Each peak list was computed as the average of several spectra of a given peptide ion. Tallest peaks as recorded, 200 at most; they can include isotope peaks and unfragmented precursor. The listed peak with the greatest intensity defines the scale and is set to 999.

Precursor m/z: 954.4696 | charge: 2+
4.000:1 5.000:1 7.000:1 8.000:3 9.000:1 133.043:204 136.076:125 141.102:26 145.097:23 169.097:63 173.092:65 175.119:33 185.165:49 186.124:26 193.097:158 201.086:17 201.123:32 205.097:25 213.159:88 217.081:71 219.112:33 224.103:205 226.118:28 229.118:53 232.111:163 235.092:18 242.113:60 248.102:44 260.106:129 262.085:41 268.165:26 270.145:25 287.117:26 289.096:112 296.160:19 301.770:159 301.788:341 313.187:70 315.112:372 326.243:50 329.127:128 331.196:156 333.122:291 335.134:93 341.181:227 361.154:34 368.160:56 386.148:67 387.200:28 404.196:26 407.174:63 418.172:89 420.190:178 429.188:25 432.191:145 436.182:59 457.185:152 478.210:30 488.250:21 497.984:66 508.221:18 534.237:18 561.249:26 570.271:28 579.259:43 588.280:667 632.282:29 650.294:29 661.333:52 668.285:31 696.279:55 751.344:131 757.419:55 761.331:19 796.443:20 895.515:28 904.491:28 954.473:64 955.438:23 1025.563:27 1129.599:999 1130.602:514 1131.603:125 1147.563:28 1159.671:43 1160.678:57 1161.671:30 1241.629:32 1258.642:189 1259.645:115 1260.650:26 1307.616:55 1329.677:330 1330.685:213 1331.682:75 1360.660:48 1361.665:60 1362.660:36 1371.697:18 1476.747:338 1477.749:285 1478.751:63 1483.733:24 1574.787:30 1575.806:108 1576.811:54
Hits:
- ATC(cam)VFAEPQFRPAVVES	99%
PTMs: carbamidomethylation on C3
Elemental formula: C85H130N22O26S
Explained intensity: 51%
Organism: Escherichia coli
Annotation:
133.043 Imm-C(cam)
145.097 a2
173.092 b2
217.081 y2-H2O
235.092 y2
268.165 internal PAV
315.112 b3-H2O
333.122 b3
361.154 internal TC(cam)V
404.196 a4
407.174 internal C(cam)VF
432.191 b4
478.210 internal C(cam)VFA
508.221 internal TC(cam)VF
561.249 b5-H2O
579.259 b5
632.282 b6-H2O
650.294 b6
757.419 y7
761.331 b7-H2O
904.491 y8
954.473 parent++
1129.599 y10
1130.602 y10 isotope
1131.603 y10 2nd isotope
1258.642 y11
1259.645 y11 isotope
1260.650 y11 2nd isotope
1307.616 b11
1329.677 y12
1330.685 y12 isotope
1331.682 y12 2nd isotope
1476.747 y13
1477.749 y13 isotope
1478.751 y13 2nd isotope
1574.787 b14
1575.806 y14
1576.811 y14 isotope

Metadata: Organism(s): Escherichia coli. Fragmentation mode: HCD.